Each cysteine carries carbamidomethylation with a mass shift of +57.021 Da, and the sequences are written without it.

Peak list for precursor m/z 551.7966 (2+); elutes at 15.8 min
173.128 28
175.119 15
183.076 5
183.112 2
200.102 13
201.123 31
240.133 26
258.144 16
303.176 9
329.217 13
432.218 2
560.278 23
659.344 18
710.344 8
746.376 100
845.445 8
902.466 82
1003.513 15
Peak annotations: 175.12 (y1); 303.18 (y2); 432.22 (y3); 560.28 (y4); 659.34 (y5); 746.38 (y6); 845.45 (y7); 902.47 (y8); 1003.51 (y9); 201.12 (b2); 258.14 (b3); 183.11 (b2-H2O); 240.13 (b3-H2O); 173.13 (a2)
What it could be: {"VTGVSVQEQR": 0.99}
Mods: none; Precursor mass error: +0.7 ppm; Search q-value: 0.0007; Observed mass: 1101.579 Da; Order not fixed by the main ion series: none

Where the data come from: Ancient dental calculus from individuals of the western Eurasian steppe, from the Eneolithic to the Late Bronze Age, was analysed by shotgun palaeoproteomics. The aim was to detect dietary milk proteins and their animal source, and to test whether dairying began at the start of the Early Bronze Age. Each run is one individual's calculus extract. Calculus decalcified in EDTA; proteins digested with trypsin by filter-aided sample preparation or SP3; C18 StageTip cleanup; nanoLC-MS/MS on a C18 HSS T3 column, data-dependent HCD on a Q Exactive HF or a Q Exactive. The peptides result from digestion with trypsin. Which instrument? Q Exactive HF.